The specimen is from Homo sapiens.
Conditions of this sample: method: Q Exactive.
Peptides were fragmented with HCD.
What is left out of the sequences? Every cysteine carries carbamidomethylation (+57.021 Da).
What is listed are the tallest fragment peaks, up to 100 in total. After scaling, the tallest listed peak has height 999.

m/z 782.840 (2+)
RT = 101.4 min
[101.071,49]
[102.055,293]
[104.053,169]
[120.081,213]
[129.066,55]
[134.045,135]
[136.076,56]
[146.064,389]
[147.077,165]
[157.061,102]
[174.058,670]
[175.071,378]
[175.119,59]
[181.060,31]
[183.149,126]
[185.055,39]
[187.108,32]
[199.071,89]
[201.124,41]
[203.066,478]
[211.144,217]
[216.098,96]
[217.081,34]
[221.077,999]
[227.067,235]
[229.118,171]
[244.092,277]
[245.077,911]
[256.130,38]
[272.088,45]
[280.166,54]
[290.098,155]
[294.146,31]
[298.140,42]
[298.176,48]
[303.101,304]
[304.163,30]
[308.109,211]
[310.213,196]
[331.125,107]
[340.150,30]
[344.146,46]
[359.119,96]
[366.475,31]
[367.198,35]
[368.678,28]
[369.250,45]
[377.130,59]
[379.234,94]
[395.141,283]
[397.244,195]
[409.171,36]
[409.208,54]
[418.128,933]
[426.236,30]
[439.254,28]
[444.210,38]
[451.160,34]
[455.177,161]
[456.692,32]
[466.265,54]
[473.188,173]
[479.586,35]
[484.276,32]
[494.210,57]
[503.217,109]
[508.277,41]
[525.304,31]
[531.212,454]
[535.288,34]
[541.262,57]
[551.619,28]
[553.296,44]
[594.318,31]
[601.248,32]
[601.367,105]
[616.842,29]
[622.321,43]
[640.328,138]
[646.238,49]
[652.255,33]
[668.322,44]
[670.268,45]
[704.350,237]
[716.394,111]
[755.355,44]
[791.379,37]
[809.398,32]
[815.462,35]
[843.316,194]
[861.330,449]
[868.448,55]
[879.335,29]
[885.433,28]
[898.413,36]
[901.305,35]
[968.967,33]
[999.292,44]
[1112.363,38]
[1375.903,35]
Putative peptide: (+42.01)-MEDLDQSPLVSSSD (prob. 99%)
PTMs: acetylation on the N-terminus; Elemental formula: C63H101N15O29S; Share of listed intensity explained: 79%; Bond coverage: 12 of 13; Species: Homo sapiens; Precursor neutral mass: 1563.665 Da
Peaks accounted for:
| m/z | ion |
|---|---|
| 134.045 | y1 |
| 221.077 | y2 |
| 308.109 | y3 |
| 395.141 | y4 |
| 494.210 | y5 |
| 704.350 | y7 |
| 791.379 | y8 |
| 174.058 | b1 |
| 303.101 | b2 |
| 418.128 | b3 |
| 531.212 | b4 |
| 646.238 | b5 |
| 861.330 | b7 |
| 203.066 | y2-H2O |
| 290.098 | y3-H2O |
| 377.130 | y4-H2O |
| 843.316 | b7-H2O |
| 146.064 | a1 |
| 503.217 | a4 |
| 147.077 | SS-CO internal |
| 157.061 | SS-H2O internal |
| 175.071 | SS internal |
| 183.149 | PL-CO internal |
| 187.108 | VS internal |
| 201.124 | DL-CO internal |
| 211.144 | PL internal |
| 216.098 | QS internal |
| 217.081 | ED-CO internal |
| 227.067 | ED-H2O internal |
| 229.118 | DL internal |
| 244.092 | DQ internal |
| 245.077 | ED internal |
| 280.166 | SPL-H2O internal |
| 298.176 | SPL internal |
| 310.213 | PLV internal |
| 331.125 | DQS internal |
| 344.146 | DLD internal |
| 397.244 | SPLV internal |
| 426.236 | QSPL internal |
| 444.210 | LDQS internal |
| 473.188 | EDLD internal |
| 484.276 | PLVSS internal |
| 101.071 | immonium Q |
| 102.055 | immonium E |
| 104.053 | immonium M |